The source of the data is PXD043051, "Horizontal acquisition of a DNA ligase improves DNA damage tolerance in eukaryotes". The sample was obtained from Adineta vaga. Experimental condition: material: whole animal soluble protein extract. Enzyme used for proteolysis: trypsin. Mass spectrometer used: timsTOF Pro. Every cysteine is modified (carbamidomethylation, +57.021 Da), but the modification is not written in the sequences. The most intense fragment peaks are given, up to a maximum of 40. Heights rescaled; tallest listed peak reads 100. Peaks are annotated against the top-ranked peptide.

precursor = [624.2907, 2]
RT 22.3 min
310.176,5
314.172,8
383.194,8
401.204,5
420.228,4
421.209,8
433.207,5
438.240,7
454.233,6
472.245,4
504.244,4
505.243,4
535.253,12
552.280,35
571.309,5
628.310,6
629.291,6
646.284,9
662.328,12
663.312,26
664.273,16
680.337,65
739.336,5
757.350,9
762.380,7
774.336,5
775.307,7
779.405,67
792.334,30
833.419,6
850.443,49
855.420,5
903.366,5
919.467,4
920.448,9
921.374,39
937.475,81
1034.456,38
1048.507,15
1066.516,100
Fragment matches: y3 +EER at 433.207; y4 +A at 504.244; y5 +C at 664.273; y6 +Q at 792.334; y7 +E at 921.374; y8 +L at 1034.456; y6-NH3 at 775.307; y7-H2O at 903.366; b3-NH3 at 310.176; b4-H2O at 438.240
Best candidate: NVLEQCAEER
Estimated confidence: confident
PTMs: only the fixed ones; Molecular formula: C49H82N16O20S; Monoisotopic mass: 1246.5612 Da; Matched intensity: 21%; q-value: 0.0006; Residues whose order the peaks leave open: N1-V2, E8-R10